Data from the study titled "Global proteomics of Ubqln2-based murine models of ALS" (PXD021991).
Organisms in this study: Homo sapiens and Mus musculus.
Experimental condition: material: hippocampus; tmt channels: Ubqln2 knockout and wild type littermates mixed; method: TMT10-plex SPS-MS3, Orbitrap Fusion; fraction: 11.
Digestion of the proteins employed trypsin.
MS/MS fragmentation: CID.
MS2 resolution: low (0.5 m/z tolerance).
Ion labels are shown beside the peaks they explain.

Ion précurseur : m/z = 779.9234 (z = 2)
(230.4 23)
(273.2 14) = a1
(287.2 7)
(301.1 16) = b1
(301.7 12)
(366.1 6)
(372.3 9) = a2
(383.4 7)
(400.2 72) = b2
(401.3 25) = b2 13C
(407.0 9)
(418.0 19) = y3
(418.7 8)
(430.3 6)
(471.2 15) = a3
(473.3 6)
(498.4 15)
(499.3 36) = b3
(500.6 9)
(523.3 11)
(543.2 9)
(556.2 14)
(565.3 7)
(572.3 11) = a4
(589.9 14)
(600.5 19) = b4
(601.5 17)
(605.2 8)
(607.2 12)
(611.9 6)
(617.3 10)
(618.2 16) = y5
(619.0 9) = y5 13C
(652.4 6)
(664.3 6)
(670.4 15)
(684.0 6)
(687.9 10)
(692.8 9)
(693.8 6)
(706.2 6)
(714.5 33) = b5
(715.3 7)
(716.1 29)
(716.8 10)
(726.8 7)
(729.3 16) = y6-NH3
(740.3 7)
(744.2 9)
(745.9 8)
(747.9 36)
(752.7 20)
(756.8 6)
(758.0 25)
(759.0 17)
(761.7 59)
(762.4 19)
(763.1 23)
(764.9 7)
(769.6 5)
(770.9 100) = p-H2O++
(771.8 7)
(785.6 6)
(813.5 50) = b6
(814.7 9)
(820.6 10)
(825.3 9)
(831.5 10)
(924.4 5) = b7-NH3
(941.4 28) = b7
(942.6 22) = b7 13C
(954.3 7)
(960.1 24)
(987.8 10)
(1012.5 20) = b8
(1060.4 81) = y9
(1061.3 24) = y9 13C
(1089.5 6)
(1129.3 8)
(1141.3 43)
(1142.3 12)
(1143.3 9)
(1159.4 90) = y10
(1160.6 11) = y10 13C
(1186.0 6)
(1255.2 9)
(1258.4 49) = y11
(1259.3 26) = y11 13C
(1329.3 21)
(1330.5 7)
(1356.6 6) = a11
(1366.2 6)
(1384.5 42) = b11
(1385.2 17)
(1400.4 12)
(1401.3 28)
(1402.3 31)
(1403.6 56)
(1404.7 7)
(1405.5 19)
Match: [TMT6plex]-AVVTNVQAENER
Estimated confidence: 99%
Elemental formula: C62[13C]4H112N19[15N]O23 | Precursor mass error: +0.6 ppm | Share of listed intensity explained: 47% | Cleavages seen: 10 of 11 | Order taken from the database: N10-E11